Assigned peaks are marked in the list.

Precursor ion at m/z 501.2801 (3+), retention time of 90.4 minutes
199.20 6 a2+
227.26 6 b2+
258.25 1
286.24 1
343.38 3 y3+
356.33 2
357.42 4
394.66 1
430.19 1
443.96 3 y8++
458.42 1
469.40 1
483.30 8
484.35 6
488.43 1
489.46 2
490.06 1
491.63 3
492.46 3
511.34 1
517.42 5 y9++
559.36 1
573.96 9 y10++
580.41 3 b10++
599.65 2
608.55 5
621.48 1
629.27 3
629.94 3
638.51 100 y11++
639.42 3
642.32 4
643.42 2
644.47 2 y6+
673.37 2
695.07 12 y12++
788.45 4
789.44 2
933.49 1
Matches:
1. LLEIFNKGEDPVK (firm)
Modifications: none | Elemental formula: C69H112N16O21 | Calculated mass: 1500.8188 Da | Precursor error: -0.2 ppm | Bond coverage: 7 of 12 | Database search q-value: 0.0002 | Residues the ladder does not order: N6-K7, G8-D10, P11-K13

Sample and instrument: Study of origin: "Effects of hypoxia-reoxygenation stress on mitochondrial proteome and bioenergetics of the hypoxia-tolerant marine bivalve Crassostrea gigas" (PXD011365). The biological source of the sample is Magallana gigas. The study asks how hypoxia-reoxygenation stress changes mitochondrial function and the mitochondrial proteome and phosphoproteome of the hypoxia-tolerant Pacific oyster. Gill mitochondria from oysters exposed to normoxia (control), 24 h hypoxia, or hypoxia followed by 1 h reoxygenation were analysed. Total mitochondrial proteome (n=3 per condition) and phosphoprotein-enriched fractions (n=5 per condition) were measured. The sample: material: gill mitochondria; extract: phosphoprotein-enriched mitochondrial proteins. Proteins were digested with trypsin. Acquired with CID fragmentation. Fragments were measured at unit resolution, so match them within 0.5 m/z.